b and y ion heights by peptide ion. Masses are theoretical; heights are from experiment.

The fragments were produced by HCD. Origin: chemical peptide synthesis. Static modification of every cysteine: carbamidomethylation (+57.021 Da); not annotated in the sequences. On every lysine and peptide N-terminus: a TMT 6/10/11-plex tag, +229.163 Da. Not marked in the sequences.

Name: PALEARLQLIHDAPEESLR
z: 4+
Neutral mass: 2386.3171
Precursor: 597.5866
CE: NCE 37
#,m/z,Rel. Int.,ion
1,175.119,18,y_1
2,288.203,6,y_2
3,365.690,33,y_6^2
4,375.235,12,y_3
5,398.260,7,b_2
6,401.209,2,y_7^2
7,490.808,3,b_7^2
8,491.303,14,b_11^3
9,504.278,21,y_4
10,511.344,8,b_3
11,527.252,11,y_9^2
12,529.645,77,b_12^3
13,553.324,14,b_13^3
14,554.837,43,b_8^2
15,583.320,8,y_15^3
16,585.675,1,b_14^3
17,611.379,79,b_9^2
18,628.690,5,b_15^3
19,633.320,22,y_5
20,640.387,17,b_4
21,667.922,100,b_10^2
22,700.714,3,b_17^3
23,711.424,2,b_5
24,730.373,75,y_6
25,736.451,4,b_11^2
26,793.964,24,b_12^2
27,801.410,26,y_7
28,829.483,11,b_13^2
29,916.437,20,y_8
30,1053.496,5,y_9
31,1221.752,2,b_9
END

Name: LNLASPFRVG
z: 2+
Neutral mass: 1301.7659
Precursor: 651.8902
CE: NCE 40
#,m/z,Rel. Int.,ion
1,175.108,10,y_2
2,331.209,6,y_3
3,343.254,58,b_1
4,457.297,62,b_2
5,478.277,6,y_4
6,564.840,41,b_8^2
7,570.381,51,b_3
8,575.330,29,y_5
9,641.418,67,b_4
10,662.362,22,y_6
11,728.450,100,b_5
12,733.399,28,y_7
13,846.483,25,y_8
14,960.526,55,y_9
15,972.572,13,b_7
END

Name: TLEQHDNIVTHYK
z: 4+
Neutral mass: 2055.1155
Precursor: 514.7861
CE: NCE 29
#,m/z,Rel. Int.,ion
1,338.703,44,y_3^2
2,376.276,56,y_1
3,389.226,21,y_4^2
4,419.735,17,b_5^2
5,438.761,7,y_5^2
6,444.302,9,b_2
7,452.580,32,y_9^3
8,477.248,31,b_6^2
9,495.267,3,y_10^3
10,495.303,3,y_6^2
11,506.602,23,b_11^3
12,534.270,54,b_7^2
13,539.339,100,y_2
14,552.324,25,y_7^2
15,560.956,3,b_12^3
16,573.345,55,b_3
17,590.812,66,b_8^2
18,609.838,53,y_8^2
19,640.346,30,b_9^2
20,676.398,18,y_3
21,678.367,30,y_9^2
22,690.870,29,b_10^2
23,701.403,40,b_4
24,759.399,3,b_11^2
25,777.446,15,y_4
END

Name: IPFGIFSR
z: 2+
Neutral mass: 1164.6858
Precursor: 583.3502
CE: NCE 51
#,m/z,Rel. Int.,ion
1,175.119,68,y_1
2,262.151,17,y_2
3,343.254,100,b_1
4,409.219,10,y_3
5,440.307,6,b_2
6,522.303,4,y_4
7,579.325,12,y_5
8,587.375,13,b_3
9,644.397,30,b_4
10,726.393,10,y_6
11,757.481,3,b_5
12,823.446,23,y_7
END

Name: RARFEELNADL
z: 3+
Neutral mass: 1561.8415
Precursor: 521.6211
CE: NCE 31
#,m/z,Rel. Int.,ion
1,132.102,25,y_1
2,247.129,18,y_2
3,445.264,6,b_5^2
4,509.785,16,b_6^2
5,545.293,1,y_5
6,566.327,12,b_7^2
7,623.349,60,b_8^2
8,658.867,26,b_9^2
9,716.381,100,b_10^2
END

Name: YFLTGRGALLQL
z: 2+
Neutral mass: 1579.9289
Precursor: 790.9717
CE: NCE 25
#,m/z,Rel. Int.,ion
1,260.160,19,y_2
2,373.245,8,y_3
3,393.234,43,b_1
4,484.282,9,b_6^2
5,486.329,2,y_4
6,512.792,2,b_7^2
7,540.302,20,b_2
8,548.311,5,b_8^2
9,604.853,10,b_9^2
10,614.387,2,y_6
11,653.386,17,b_3
12,661.395,32,b_10^2
13,725.424,100,b_11^2
14,754.434,8,b_4
15,811.455,2,b_5
16,827.510,7,y_8
17,928.557,8,y_9
18,967.556,3,b_6
19,1041.641,8,y_10
20,1188.710,16,y_11
21,1208.699,4,b_9
22,1321.783,7,b_10
END

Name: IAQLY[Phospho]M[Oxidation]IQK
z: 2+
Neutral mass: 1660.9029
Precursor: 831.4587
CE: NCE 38
#,m/z,Rel. Int.,ion
1,343.254,100,b_1
2,376.276,70,y_1
3,414.291,70,b_2
4,504.334,49,y_2
5,542.350,74,b_3
6,617.418,23,y_3
7,655.434,41,b_4
8,898.464,24,b_5
9,1007.483,4,y_5
10,1045.499,4,b_6
11,1120.568,3,y_6
12,1286.642,4,b_8
13,1319.663,4,y_8
END

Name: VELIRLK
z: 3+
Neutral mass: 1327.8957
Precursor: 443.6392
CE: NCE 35
#,m/z,Rel. Int.,ion
1,245.184,4,y_2^2
2,323.234,7,y_3^2
3,329.239,22,b_1
4,376.276,89,y_1
5,379.776,7,y_4^2
6,420.779,56,b_5^2
7,436.318,73,y_5^2
8,458.281,100,b_2
9,477.321,4,b_6^2
10,489.360,87,y_2
11,500.839,27,y_6^2
12,571.365,96,b_3
13,645.461,2,y_3
14,684.449,16,b_4
15,1000.672,2,y_6
END

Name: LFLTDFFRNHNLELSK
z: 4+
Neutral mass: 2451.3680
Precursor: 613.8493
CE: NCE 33
#,m/z,Rel. Int.,ion
1,232.158,3,y_2^2
2,288.700,3,y_3^2
3,343.254,3,b_1
4,376.276,20,y_1
5,463.308,71,y_2
6,490.323,6,b_2
7,507.612,15,b_10^3
8,545.305,6,y_11^3
9,545.626,100,b_11^3
10,576.392,48,y_3
11,583.321,21,b_12^3
12,583.648,23,y_12^3
13,603.407,4,b_3
14,617.330,7,y_13^3
15,626.335,32,b_13^3
16,635.363,2,b_8^2
17,664.030,4,b_14^3
18,692.385,7,b_9^2
19,704.454,1,b_4
20,705.434,20,y_4
21,743.920,1,y_10^2
22,760.914,16,b_10^2
23,817.454,1,y_11^2
24,817.936,9,b_11^2
25,819.481,8,b_5
26,874.478,2,b_12^2
27,874.968,3,y_12^2
28,925.492,1,y_13^2
29,938.999,5,b_13^2
END